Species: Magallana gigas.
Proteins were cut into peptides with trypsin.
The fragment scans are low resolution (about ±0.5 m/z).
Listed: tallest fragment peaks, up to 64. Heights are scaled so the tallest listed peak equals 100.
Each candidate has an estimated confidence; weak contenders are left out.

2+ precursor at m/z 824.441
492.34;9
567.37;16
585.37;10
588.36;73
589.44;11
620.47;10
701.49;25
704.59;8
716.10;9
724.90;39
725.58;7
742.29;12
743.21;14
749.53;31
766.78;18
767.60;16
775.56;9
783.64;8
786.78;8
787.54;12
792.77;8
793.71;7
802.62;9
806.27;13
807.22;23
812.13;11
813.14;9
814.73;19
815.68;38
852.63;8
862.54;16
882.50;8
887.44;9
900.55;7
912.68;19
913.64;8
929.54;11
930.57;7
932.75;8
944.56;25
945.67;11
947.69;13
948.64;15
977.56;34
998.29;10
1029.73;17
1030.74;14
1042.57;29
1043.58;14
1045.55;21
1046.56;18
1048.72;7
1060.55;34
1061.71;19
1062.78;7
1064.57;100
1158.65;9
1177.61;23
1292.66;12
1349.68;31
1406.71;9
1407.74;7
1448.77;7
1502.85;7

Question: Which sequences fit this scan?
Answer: {"LQTFLTGWLPETNK": 0.99}

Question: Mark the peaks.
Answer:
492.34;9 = unassigned
567.37;16 = unassigned
585.37;10 = b5-H2O
588.36;73 = y5
589.44;11 = y5 iso1
620.47;10 = unassigned
701.49;25 = y6
704.59;8 = b6
716.10;9 = unassigned
724.90;39 = unassigned
725.58;7 = unassigned
742.29;12 = unassigned
743.21;14 = unassigned
749.53;31 = unassigned
766.78;18 = unassigned
767.60;16 = unassigned
775.56;9 = unassigned
783.64;8 = unassigned
786.78;8 = unassigned
787.54;12 = unassigned
792.77;8 = unassigned
793.71;7 = unassigned
802.62;9 = unassigned
806.27;13 = unassigned
807.22;23 = unassigned
812.13;11 = unassigned
813.14;9 = unassigned
814.73;19 = unassigned
815.68;38 = p-H2O(2+)
852.63;8 = unassigned
862.54;16 = unassigned
882.50;8 = unassigned
887.44;9 = y7
900.55;7 = unassigned
912.68;19 = unassigned
913.64;8 = unassigned
929.54;11 = b8-H2O
930.57;7 = unassigned
932.75;8 = unassigned
944.56;25 = y8
945.67;11 = y8 iso1
947.69;13 = b8
948.64;15 = unassigned
977.56;34 = unassigned
998.29;10 = unassigned
1029.73;17 = unassigned
1030.74;14 = unassigned
1042.57;29 = b9-H2O
1043.58;14 = unassigned
1045.55;21 = y9
1046.56;18 = y9 iso1
1048.72;7 = unassigned
1060.55;34 = b9
1061.71;19 = b9 iso1
1062.78;7 = unassigned
1064.57;100 = unassigned
1158.65;9 = y10
1177.61;23 = unassigned
1292.66;12 = unassigned
1349.68;31 = unassigned
1406.71;9 = y12
1407.74;7 = y12 iso1
1448.77;7 = unassigned
1502.85;7 = unassigned

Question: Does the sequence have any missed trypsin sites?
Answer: Zero missed sites.

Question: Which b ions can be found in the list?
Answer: b6, b8 and b9.

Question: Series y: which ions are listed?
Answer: y5, y6, y7, y8, y9, y10 and y12.